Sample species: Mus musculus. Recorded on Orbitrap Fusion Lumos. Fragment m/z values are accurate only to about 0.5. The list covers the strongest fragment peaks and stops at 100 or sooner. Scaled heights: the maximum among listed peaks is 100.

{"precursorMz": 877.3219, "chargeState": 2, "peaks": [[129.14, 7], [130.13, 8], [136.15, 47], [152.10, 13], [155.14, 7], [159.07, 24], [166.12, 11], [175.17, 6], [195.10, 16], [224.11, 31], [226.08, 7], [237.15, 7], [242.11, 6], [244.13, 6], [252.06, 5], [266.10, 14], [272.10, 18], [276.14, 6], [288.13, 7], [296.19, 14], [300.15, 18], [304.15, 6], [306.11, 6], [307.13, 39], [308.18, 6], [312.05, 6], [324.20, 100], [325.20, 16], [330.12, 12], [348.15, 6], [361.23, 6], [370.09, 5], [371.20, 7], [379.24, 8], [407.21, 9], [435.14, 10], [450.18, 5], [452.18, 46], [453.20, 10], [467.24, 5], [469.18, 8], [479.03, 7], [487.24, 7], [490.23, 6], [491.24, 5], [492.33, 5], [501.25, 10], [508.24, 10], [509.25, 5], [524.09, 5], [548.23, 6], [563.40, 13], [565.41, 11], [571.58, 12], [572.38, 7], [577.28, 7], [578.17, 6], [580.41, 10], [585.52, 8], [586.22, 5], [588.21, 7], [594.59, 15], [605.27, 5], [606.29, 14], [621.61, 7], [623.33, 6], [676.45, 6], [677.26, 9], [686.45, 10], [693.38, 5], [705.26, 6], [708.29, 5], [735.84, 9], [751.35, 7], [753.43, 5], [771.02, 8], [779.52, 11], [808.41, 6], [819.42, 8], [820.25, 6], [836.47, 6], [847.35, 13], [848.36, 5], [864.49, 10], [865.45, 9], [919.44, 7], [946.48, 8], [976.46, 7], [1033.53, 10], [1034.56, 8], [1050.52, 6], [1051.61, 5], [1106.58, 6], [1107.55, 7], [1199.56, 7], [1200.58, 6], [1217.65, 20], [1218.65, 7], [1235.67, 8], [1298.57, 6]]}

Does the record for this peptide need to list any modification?
Yes. The peptide carries the following: phosphorylation on S11 and phosphorylation on S12.

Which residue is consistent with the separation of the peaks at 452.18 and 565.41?
The spacing of 113.23 matches leucine or isoleucine (L/I), whose residue mass is 113.08.

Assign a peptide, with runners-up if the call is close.
WHQLQNENHVS[Phospho]S[Phospho]D
Probability correct: 0.99

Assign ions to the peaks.
b2 = 324.20; b3 = 452.18; b4 = 565.41; b5 = 693.38; b8 = 1050.52; y3-H3PO4 = 370.09; y4-H3PO4 = 469.18; y5-H3PO4 = 606.29; b2-H2O = 306.11; b3-NH3 = 435.14; b4-NH3 = 548.23; b5-NH3 = 676.45; b7-NH3 = 919.44; b8-NH3 = 1033.53; a2 = 296.19; b3 isotope = 453.20; b8-NH3 isotope = 1034.56

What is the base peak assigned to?
m/z 324.20 is assigned as b2, that is, the first 2 residues (WH), charge 1+.

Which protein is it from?
Rabphilin-3A (Rph3a, P47708), residues 669 to 681.

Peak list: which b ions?
b2, b3, b4, b5 and b8.